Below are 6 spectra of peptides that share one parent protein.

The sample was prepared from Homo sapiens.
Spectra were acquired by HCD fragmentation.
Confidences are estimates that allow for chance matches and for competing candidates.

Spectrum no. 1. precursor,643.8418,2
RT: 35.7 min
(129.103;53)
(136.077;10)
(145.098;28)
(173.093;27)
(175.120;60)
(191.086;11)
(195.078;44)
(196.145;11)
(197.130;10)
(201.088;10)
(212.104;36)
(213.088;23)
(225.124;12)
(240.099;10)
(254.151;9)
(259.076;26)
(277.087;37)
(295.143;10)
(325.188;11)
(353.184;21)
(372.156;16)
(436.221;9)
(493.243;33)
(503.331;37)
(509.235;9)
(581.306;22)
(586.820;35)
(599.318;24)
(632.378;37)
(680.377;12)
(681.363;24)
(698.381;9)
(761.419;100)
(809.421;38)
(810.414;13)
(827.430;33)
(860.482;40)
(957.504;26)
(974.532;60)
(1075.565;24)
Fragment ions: y1 at 175.120; y4 at 503.331; y5 at 632.378; y6 at 761.419; y7 at 860.482; y8 at 974.532; y10++ at 586.820; b2 at 212.104; y8-NH3 at 957.504; b2-NH3 at 195.078; b3-H2O at 295.143; b5-NH3 at 509.235
Match: NPTNVEESLKR
Certainty: confident

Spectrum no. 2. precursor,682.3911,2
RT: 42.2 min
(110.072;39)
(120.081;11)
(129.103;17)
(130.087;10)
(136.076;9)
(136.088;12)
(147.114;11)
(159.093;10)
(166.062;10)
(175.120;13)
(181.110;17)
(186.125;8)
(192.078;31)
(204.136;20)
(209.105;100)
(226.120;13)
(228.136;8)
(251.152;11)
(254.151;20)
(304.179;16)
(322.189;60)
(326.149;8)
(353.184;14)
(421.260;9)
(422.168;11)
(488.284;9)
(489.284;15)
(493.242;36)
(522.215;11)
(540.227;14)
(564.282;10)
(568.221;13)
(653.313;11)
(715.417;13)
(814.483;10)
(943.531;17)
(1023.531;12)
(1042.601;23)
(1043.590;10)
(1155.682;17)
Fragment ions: y1 at 147.114; y4 at 488.284; y6 at 715.417; y7 at 814.483; y8 at 943.531; y9 at 1042.601; y10 at 1155.682; b2 at 209.105; b3 at 322.189; b4 at 421.260; y1-H2O at 129.103; y1-NH3 at 130.087; b3-H2O at 304.179; a2 at 181.110; int. NL at 228.136; int. HL at 251.152; immonium H at 110.072
Match: AHLVEVNLNNIK
Certainty: confident

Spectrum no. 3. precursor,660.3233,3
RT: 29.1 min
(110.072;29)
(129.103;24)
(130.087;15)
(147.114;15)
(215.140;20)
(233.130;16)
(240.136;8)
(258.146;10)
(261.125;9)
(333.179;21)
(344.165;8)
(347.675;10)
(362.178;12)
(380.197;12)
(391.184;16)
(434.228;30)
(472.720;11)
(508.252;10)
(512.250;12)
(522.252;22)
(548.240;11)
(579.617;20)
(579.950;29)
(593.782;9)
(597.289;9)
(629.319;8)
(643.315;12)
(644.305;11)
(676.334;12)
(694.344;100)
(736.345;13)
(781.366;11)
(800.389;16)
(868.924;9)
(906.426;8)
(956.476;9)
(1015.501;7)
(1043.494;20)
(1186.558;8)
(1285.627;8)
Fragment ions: y1 at 147.114; y3 at 333.179; y4 at 434.228; y5 at 597.289; y6 at 694.344; y6++ at 347.675; y8 at 956.476; y12++ at 736.345; y13++ at 800.389; y14++ at 868.924; y14+++ at 579.617; b3 at 380.197; b8++ at 512.250; b9 at 1186.558; b9++ at 593.782; b10 at 1285.627; b10++ at 643.315; y1-H2O at 129.103; y1-NH3 at 130.087; y2-H2O at 258.146; y6-H2O at 676.334; a2 at 215.140; int. PY-CO at 233.130; int. PY at 261.125; int. PYTGE at 548.240; immonium H at 110.072; y14+++ isotope at 579.950
Match: LEHKDREDYVPYTGEK
Certainty: confident

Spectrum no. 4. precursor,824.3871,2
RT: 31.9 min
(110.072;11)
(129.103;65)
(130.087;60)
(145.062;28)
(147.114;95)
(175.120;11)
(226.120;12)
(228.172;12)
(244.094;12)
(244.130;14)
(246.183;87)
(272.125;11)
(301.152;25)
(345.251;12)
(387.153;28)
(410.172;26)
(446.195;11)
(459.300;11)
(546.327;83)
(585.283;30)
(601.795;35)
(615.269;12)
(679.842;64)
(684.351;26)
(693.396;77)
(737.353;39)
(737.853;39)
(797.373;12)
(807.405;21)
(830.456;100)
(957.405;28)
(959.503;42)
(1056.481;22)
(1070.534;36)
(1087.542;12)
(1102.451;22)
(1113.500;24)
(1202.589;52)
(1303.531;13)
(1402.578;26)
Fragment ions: y1 at 147.114; y2 at 246.183; y3 at 345.251; y4 at 459.300; y5 at 546.327; y6 at 693.396; y7 at 830.456; y8 at 959.503; y9 at 1087.542; y10 at 1202.589; y10++ at 601.795; y12++ at 679.842; y13++ at 737.353; b5 at 446.195; b10 at 1102.451; b12 at 1303.531; b13 at 1402.578; y1-H2O at 129.103; y1-NH3 at 130.087; y2-H2O at 228.172; y9-NH3 at 1070.534; int. DQ at 244.094; int. N[Deamidated]GV at 272.125; int. SNV at 301.152; int. N[Deamidated]GVD at 387.153; immonium H at 110.072; y13++ isotope at 737.853
Match: SSN[Deamidated]GVDQEHFSNVVK
Certainty: confident

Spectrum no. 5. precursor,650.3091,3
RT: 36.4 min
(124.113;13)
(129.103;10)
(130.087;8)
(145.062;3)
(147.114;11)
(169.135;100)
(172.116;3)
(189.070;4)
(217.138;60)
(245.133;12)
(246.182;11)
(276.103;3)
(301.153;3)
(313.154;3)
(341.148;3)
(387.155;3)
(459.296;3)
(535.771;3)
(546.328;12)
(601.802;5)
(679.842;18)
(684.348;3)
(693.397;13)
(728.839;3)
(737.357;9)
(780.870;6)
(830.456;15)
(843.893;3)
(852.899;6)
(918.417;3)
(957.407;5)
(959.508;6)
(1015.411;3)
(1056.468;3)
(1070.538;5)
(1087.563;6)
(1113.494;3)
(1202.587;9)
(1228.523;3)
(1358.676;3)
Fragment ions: y1 at 147.114; y2 at 246.182; y4 at 459.296; y5 at 546.328; y6 at 693.397; y7 at 830.456; y8 at 959.508; y9 at 1087.563; y10 at 1202.587; y10++ at 601.802; y12 at 1358.676; y12++ at 679.842; y13++ at 737.357; y14++ at 780.870; y16++ at 852.899; y17++ at 918.417; b2 at 245.133; y1-H2O at 129.103; y1-NH3 at 130.087; y9-NH3 at 1070.538; y9-NH3++ at 535.771; y13-NH3++ at 728.839; y16-H2O++ at 843.893; a2 at 217.138; int. GS at 145.062; int. MG at 189.070; int. MGS at 276.103; int. SNV at 301.153; int. N[Deamidated]GVD at 387.155
Match: IMGSSN[Deamidated]GVDQEHFSNVVK
Certainty: confident

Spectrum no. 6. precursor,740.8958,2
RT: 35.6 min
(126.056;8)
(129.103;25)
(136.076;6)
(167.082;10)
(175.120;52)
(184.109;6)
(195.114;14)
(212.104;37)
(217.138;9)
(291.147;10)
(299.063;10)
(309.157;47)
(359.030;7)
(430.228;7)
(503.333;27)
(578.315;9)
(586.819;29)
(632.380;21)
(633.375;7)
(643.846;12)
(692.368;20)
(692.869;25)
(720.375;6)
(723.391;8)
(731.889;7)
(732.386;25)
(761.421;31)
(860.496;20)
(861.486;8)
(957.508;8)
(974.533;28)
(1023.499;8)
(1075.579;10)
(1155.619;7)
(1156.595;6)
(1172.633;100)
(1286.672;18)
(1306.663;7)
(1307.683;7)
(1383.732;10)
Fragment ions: y1 at 175.120; y4 at 503.333; y5 at 632.380; y6 at 761.421; y7 at 860.496; y8 at 974.533; y9 at 1075.579; y10 at 1172.633; y10++ at 586.819; y11 at 1286.672; y11++ at 643.846; y12 at 1383.732; y12++ at 692.368; b2 at 195.114; b3 at 309.157; b7 at 720.375; b12 at 1306.663; y8-NH3 at 957.508; y10-NH3 at 1155.619; y10-NH3++ at 578.315; b3-H2O at 291.147; prec-H2O++ at 731.889; prec-NH3++ at 732.386; int. PN-CO at 184.109; int. PN at 212.104; y12++ isotope at 692.869
Match: PPNPTNVEESLKR
Certainty: confident

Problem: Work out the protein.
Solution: Tropomodulin-3 (TMOD3, Q9NYL9).

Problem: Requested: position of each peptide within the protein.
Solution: LEHKDREDYVPYTGEK (78-93), IMGSSNGVDQEHFSNVVK (152-169), SSNGVDQEHFSNVVK (155-169), PPNPTNVEESLKR (180-192), NPTNVEESLKR (182-192), AHLVEVNLNNIK (198-209).

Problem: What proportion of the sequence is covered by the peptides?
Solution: The covered part amounts to 59 of 352 residues (17%).